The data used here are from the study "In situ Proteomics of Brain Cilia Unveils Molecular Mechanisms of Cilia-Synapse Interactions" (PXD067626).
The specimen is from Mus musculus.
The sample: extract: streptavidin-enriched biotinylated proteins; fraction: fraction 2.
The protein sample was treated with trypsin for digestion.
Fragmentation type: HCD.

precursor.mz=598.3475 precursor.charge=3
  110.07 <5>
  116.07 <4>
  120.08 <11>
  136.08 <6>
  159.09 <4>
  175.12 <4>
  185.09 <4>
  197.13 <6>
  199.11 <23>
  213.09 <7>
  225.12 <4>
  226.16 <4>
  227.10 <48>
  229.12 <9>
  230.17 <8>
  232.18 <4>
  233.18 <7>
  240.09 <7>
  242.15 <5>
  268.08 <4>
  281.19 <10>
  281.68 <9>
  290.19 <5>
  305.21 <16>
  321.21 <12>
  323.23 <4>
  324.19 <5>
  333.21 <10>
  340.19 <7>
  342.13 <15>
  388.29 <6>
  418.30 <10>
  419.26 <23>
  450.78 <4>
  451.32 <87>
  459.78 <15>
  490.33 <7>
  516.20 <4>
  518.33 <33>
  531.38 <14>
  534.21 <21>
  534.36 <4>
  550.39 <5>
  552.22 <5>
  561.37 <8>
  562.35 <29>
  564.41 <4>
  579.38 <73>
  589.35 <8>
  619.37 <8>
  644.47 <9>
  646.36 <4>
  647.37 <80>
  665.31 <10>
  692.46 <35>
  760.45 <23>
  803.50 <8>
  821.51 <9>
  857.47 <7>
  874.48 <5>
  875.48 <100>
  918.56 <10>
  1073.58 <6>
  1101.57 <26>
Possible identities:
* [TMTpro]-NVEIDPEIQK[TMTpro] [95%]
* [TMTpro]-NVELDPEIQK[TMTpro] [5%]
The I/L forms fit the peaks equally well.
Modifications: a TMTpro tag on the N-terminus and a TMTpro tag on K10; Molecular formula: C67[13C]14H135N15[15N]4O25; Theoretical neutral mass: 1792.0228 Da; Precursor mass error: -1.2 ppm; Share of listed intensity explained: 77%; Neutral mass: 1792.021 Da
Assignments (first sequence):
* 185.09 = internal-DP-CO
* 199.11 = internal-PE-CO
* 213.09 = internal-DP
* 226.16 = y1++
* 227.10 = internal-PE
* 229.12 = internal-VE
* 242.15 = internal-IQ
* 281.68 = y2-NH3++
* 290.19 = y2++
* 305.21 = intact tag
* 340.19 = internal-PEI
* 342.13 = internal-DPE
* 419.26 = b1
* 450.78 = y5-H2O++
* 451.32 = y1
* 459.78 = y5++
* 490.33 = a2
* 518.33 = b2
* 561.37 = y2-H2O
* 562.35 = y2-NH3
* 579.38 = y2
* 619.37 = a3
* 647.37 = b3
* 692.46 = y3
* 760.45 = b4
* 803.50 = y4-H2O
* 821.51 = y4
* 857.47 = b5-H2O
* 875.48 = b5
* 918.56 = y5
* 1073.58 = a7
* 1101.57 = b7